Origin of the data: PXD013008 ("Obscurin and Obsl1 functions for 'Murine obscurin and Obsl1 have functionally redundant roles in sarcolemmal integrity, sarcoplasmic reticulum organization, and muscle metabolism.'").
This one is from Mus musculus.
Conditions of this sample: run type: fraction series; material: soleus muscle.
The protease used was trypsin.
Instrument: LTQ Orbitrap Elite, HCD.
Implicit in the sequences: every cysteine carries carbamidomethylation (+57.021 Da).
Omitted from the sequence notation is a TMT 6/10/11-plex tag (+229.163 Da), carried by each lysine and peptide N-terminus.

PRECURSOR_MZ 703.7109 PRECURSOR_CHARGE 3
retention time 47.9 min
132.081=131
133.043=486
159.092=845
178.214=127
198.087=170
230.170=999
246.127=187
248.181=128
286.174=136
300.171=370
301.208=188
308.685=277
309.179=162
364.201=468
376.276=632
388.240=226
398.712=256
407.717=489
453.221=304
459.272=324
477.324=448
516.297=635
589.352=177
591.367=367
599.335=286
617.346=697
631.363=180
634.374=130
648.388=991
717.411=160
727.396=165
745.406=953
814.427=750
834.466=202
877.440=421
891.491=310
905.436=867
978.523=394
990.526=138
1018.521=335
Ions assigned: y1 +K at 376.276; y2 +T at 477.324; y3 +N at 591.367; y4 +G at 648.388; y5 +W at 834.466; y6 +G at 891.491; y7 +S at 978.523; b1 +A at 301.208; b2 +S at 388.240; b4 +AG at 516.297; b5 +T at 617.346; b6 +Q at 745.406; b7 +C at 905.436; b8 +L at 1018.521; y4-NH3 at 631.363; b5-H2O at 599.335; b6-H2O at 727.396; a5 at 589.352; a6 at 717.411; a7 at 877.440; a8 at 990.526; imm C(cam) at 133.043; imm W at 159.092; tag ion at 230.170
Peptide call: ASAGTQCLISGWGNTK 99%
Calculated mass: 2108.1090 Da
Precursor mass error: +0.9 ppm
Intensity explained: 72%
Backbone bonds with an ion: 14 of 15
Source protein: Serine protease 1 (PRSS1, P00760)
Protein positions: 133-148
Observed mass: 2108.111 Da
Peptide ends: one end was not made by the enzyme
Residues the ladder does not order: A3-G4